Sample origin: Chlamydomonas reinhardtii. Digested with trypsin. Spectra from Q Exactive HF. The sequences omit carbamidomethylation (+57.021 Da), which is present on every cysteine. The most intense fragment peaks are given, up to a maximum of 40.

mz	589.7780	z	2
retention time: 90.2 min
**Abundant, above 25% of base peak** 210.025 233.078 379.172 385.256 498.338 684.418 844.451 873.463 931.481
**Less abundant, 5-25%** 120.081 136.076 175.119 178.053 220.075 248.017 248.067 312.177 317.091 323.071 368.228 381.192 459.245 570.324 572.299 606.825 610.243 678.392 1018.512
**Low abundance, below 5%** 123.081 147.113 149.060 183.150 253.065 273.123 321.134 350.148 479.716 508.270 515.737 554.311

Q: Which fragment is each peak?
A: y1 175.119; a2 220.075; b2 248.067; b3-H2O 317.091; y3-NH3 368.228; y3 385.256; y4 498.338; y5 684.418; y6 844.451; y7 931.481; y8 1018.512

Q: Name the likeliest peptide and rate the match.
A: CSSCWLPLR
Posterior probability: 0.99